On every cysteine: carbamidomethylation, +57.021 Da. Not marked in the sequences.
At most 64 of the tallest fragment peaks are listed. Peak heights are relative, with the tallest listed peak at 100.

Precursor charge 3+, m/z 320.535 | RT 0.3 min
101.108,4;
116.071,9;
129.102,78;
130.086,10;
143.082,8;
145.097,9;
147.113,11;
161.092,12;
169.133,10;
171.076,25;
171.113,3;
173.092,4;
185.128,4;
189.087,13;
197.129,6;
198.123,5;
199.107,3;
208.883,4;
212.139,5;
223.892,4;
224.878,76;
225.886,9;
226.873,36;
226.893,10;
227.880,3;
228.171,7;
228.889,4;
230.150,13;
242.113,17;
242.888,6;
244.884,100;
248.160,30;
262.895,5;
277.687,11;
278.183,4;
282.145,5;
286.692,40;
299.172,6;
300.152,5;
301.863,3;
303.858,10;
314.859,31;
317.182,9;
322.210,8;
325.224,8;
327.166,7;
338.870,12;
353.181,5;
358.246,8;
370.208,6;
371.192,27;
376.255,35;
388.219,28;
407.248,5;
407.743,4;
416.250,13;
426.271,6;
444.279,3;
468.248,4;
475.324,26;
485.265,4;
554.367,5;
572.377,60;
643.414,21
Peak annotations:
  147.113 y1 +K
  248.160 y2 +T
  376.255 y3 +K
  475.324 y4 +V
  572.377 y5 +P
  286.692 y5²⁺
  643.414 y6 +A
  322.210 y6²⁺
  416.250 y8²⁺ +ST
  317.182 b3 +KST
  388.219 b4 +A
  407.248 b8²⁺
  129.102 y1-H2O
  130.086 y1-NH3
  230.150 y2-H2O
  116.071 y2-NH3²⁺
  358.246 y3-H2O
  554.367 y5-H2O
  277.687 y5-H2O²⁺
  198.123 b2-H2O
  199.107 b2-NH3
  299.172 b3-H2O
  300.152 b3-NH3
  370.208 b4-H2O
  371.192 b4-NH3
  468.248 b5-NH3
  101.108 a1
  314.859 precursor-NH3³⁺
  145.097 TA-CO internal
  161.092 ST-CO internal
  169.133 PV-CO internal
  171.076 ST-H2O internal
  173.092 TA internal
  189.087 ST internal
  197.129 PV internal
  228.171 VK internal
  325.224 PVK internal
  426.271 PVKT internal
Assignment: KSTAPVKTK - 0.99
Elemental formula: C42H78N12O13; Theoretical neutral mass: 958.5811 Da; Bonds covered: 7 of 8; From protein: E3 ubiquitin-protein ligase MYCBP2 (MYCBP2, O75592); Stretches of unproven order: S2-T3

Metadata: Sample origin: Homo sapiens. Recorded for this sample: strain: SUP-B15; material: cells; extract: HLA class I bound peptides (immunoprecipitation); method: Q Exactive. Fragmentation was carried out by HCD.